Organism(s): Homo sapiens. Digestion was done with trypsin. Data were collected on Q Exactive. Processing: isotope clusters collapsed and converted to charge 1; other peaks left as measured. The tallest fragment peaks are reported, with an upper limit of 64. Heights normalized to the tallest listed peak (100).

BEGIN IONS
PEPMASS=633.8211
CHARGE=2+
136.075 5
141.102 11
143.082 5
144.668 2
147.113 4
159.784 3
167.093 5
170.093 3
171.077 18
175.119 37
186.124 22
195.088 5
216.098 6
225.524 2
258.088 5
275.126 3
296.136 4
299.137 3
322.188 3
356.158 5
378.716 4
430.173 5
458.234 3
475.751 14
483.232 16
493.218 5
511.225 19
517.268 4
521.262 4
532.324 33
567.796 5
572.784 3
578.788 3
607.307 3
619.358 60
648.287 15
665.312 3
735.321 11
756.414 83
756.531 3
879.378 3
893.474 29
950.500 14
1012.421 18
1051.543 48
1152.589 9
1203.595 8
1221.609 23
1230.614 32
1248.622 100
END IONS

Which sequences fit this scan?
(cam)-GTTGHHSPLFR (prob. 0.90)

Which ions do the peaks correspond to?
167.093 GH-CO internal, 175.119 y1, 195.088 GH internal, 216.098 b2, 275.126 HH internal, 296.136 TGH internal, 299.137 b3-H2O, 322.188 y2, 356.158 b4-H2O, 378.716 y6++, 475.751 y8++, 483.232 a5, 493.218 b5-H2O, 511.225 b5, 517.268 y9-H2O++, 532.324 y4, 567.796 y10-H2O++, 619.358 y5, 648.287 b6, 735.321 b7, 756.414 y6, 893.474 y7, 950.500 y8, 1051.543 y9, 1152.589 y10

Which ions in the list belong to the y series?
y1, y2, y4, y5, y6, y7, y8, y9 and y10.

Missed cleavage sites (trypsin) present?
Missed sites: 0.

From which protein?
Chitinase-3-like protein 1 (CHI3L1, P36222), residues 214 to 224.